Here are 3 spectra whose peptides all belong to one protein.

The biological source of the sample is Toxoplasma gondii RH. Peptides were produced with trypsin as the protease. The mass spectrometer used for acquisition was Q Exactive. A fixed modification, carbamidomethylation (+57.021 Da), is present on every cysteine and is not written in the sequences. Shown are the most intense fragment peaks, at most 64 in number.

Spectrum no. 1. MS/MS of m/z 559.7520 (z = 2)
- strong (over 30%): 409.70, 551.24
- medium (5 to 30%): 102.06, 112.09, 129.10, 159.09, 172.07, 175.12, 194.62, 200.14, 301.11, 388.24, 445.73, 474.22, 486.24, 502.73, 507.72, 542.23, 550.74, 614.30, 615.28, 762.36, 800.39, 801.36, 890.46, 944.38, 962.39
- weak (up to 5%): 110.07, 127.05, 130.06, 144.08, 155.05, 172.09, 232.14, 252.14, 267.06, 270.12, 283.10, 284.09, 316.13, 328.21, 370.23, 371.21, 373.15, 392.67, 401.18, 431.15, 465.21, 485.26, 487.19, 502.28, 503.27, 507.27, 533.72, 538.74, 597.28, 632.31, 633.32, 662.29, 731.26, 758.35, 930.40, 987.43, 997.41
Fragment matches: 102.06 (immonium E) | 112.09 (immonium R-NH3) | 144.08 (a2) | 155.05 (b2-NH3) | 159.09 (immonium W) | 172.07 (b2) | 175.12 (y1) | 252.14 (y4++) | 283.10 (b3-H2O) | 284.09 (b3-NH3) | 301.11 (b3) | 316.13 (internal-EW) | 370.23 (y3-H2O) | 371.21 (y3-NH3) | 388.24 (y3) | 401.18 (y6-NH3++) | 409.70 (y6++) | 431.15 (internal-WED) | 465.21 (y7-H2O++) | 474.22 (y7++) | 486.24 (y4-NH3) | 487.19 (b4) | 502.73 (y8++) | 503.27 (y4) | 550.74 (precursor-H2O++) | 551.24 (precursor-NH3++) | 614.30 (y5-H2O) | 615.28 (y5-NH3) | 632.31 (y5) | 731.26 (b6) | 801.36 (y6-NH3) | 930.40 (y7-NH3) | 944.38 (b8) | 987.43 (y8-NH3)
Potential peptides:
1. NGEWEDGRR (0.99)

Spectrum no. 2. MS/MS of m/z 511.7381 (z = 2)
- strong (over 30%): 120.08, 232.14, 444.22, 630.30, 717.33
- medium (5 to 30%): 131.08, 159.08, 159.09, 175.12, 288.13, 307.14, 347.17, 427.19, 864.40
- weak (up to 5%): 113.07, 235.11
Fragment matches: 120.08 (immonium F) | 131.08 (a2) | 159.08 (b2) | 159.09 (immonium W) | 175.12 (y1) | 232.14 (y2) | 235.11 (internal-FS) | 288.13 (b3-H2O) | 307.14 (y5-NH3++) | 347.17 (y3) | 427.19 (y4-NH3) | 444.22 (y4) | 630.30 (y5) | 717.33 (y6) | 864.40 (y7)
Potential peptides:
1. GTFSWPDGR (0.99)

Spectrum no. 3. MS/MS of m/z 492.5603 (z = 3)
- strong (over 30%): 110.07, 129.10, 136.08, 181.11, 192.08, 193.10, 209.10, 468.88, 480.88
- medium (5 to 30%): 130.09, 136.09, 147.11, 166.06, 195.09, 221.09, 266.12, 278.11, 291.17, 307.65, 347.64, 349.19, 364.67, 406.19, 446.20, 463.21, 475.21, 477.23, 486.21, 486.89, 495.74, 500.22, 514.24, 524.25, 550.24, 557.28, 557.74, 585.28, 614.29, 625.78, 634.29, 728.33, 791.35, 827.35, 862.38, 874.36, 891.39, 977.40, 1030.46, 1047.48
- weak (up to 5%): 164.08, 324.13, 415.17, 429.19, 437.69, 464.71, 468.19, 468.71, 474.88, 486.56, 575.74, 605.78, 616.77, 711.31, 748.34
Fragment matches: 110.07 (immonium H) | 129.10 (y1-H2O) | 130.09 (y1-NH3) | 136.08 (immonium Y) | 147.11 (y1) | 181.11 (a2) | 193.10 (internal-GY-CO) | 195.09 (y4-NH3++) | 209.10 (b2) | 221.09 (internal-GY) | 266.12 (b3) | 278.11 (internal-YN) | 291.17 (y3) | 307.65 (y6++) | 324.13 (internal-HAD) | 364.67 (y7++) | 406.19 (y4) | 415.17 (internal-YNH) | 429.19 (b4) | 437.69 (y8-NH3++) | 446.20 (y8++) | 468.88 (y13+++) | 477.23 (y5) | 486.21 (b5) | 486.56 (precursor-H2O+++) | 486.89 (precursor-NH3+++) | 495.74 (y9++) | 500.22 (b9++) | 514.24 (internal-VYNH) | 524.25 (y10++) | 557.28 (a6) | 585.28 (b6) | 605.78 (y11++) | 614.29 (y6) | 625.78 (y12-NH3++) | 634.29 (y12++) | 711.31 (y7-NH3) | 728.33 (y7) | 748.34 (b7) | 862.38 (b8) | 874.36 (y8-NH3) | 891.39 (y8) | 1030.46 (y10-NH3) | 1047.48 (y10)
Potential peptides:
1. AHGYGVYNHADGSK (0.99)

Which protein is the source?
MORN repeat protein, putative (BN1205_006190, B6KGM6).

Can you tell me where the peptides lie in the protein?
AHGYGVYNHADGSK (104-117), GTFSWPDGR (223-231), NGEWEDGRR (257-265).

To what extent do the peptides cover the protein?
They cover 32 of 273 residues (12%).